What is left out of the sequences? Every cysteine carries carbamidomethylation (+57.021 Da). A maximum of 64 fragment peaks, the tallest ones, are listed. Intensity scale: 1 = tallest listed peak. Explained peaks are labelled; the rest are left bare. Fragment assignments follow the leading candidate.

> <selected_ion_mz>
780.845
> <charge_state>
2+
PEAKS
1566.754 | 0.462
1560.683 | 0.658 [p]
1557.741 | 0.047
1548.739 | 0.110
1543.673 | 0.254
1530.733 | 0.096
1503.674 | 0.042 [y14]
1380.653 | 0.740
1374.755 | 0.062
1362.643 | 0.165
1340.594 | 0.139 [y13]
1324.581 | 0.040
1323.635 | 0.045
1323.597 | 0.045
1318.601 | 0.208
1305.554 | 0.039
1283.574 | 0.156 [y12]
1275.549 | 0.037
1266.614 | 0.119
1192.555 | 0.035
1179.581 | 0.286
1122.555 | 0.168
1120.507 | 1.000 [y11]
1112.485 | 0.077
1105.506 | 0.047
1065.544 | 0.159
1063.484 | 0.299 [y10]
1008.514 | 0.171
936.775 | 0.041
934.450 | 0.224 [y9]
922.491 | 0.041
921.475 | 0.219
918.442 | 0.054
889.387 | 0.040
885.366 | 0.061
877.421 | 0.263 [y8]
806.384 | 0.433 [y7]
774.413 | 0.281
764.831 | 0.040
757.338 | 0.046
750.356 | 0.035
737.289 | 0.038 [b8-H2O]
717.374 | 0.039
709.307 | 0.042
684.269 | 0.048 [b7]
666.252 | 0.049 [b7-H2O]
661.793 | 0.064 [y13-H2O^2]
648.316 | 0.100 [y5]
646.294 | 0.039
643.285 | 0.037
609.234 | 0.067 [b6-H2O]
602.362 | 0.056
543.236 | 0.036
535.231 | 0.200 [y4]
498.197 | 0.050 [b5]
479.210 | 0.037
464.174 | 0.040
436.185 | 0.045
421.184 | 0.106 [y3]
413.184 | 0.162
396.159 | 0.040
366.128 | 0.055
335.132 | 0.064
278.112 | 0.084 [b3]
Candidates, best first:
1. GYGYGQ[+0.9840]GAGTLNMDR [99%]
Modifications: deamidation on Q6 | Formula: C65H97N19O24S | Explained intensity: 45% | Backbone bonds with an ion: 11 of 14 | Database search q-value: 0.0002 | Protein: Cysteine and glycine-rich protein 2 (CSRP2, Q16527) | Location: 70-84 | Species: Homo sapiens | Stretches of unproven order: G9-T10, M13-R15

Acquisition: The sample under study is from Homo sapiens. Peptides were produced with trypsin as the protease. MS instrument: timsTOF Pro. Fragment m/z values are singly charged equivalents where a charge could be assigned, and as recorded otherwise.